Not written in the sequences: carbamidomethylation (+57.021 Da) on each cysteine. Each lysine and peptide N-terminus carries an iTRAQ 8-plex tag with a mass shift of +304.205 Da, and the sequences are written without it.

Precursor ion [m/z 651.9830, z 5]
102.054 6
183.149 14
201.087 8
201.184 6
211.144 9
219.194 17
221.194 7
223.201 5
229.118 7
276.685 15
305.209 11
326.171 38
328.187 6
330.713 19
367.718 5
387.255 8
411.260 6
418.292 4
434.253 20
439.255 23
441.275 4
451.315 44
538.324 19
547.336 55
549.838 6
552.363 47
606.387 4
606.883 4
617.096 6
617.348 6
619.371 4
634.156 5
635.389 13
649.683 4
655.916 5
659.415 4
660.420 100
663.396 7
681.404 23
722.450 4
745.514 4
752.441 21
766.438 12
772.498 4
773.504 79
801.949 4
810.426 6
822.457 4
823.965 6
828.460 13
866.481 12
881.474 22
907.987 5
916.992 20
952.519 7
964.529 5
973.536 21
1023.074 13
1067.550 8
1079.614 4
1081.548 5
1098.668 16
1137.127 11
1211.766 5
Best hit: EILLPIDIVIADKFDAEAETK, confident, 99%
Calculated monoisotopic mass: 3254.8782 Da | Mass error: +0.1 ppm | Explained intensity: 81% | Bond coverage: 17 of 20 | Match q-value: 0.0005 | Taxon: Phaeodactylum tricornutum | Stretches of unproven order: P5-I6, A11-D12, K13-F14
Labelled peaks:
102.054 6 immonium E
183.149 14 internal LP-CO
201.087 8 internal AE
201.184 6 unassigned
211.144 9 internal LP
219.194 17 unassigned
221.194 7 unassigned
223.201 5 unassigned
229.118 7 internal ID
276.685 15 y2^2
305.209 11 tag ion
326.171 38 internal PID
328.187 6 internal DIV
330.713 19 unassigned
367.718 5 y4-H2O^2
387.255 8 unassigned
411.260 6 unassigned
418.292 4 unassigned
434.253 20 b1
439.255 23 internal LPID
441.275 4 unassigned
451.315 44 y1
538.324 19 internal PIDIV
547.336 55 b2
549.838 6 unassigned
552.363 47 y2
606.387 4 unassigned
606.883 4 unassigned
617.096 6 unassigned
617.348 6 unassigned
619.371 4 internal ADK
634.156 5 unassigned
635.389 13 unassigned
649.683 4 unassigned
655.916 5 unassigned
659.415 4 unassigned
660.420 100 b3
663.396 7 y3-H2O
681.404 23 y3
722.450 4 unassigned
745.514 4 a4
752.441 21 y4
766.438 12 internal ADKF
772.498 4 unassigned
773.504 79 b4
801.949 4 unassigned
810.426 6 internal DKFD
822.457 4 unassigned
823.965 6 y9^2
828.460 13 y17^3
866.481 12 unassigned
881.474 22 y5
907.987 5 y11-H2O^2
916.992 20 y11^2
952.519 7 y6
964.529 5 y12-H2O^2
973.536 21 y12^2
1023.074 13 y13^2
1067.550 8 y7
1079.614 4 y14^2
1081.548 5 unassigned
1098.668 16 b7
1137.127 11 y15^2
1211.766 5 unassigned

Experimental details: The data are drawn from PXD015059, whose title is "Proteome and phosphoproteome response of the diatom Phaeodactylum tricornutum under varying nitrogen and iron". The origin of the sample is Phaeodactylum tricornutum. Sample conditions: material: cells. The protease used was trypsin. The measurements were made on LTQ Orbitrap Velos.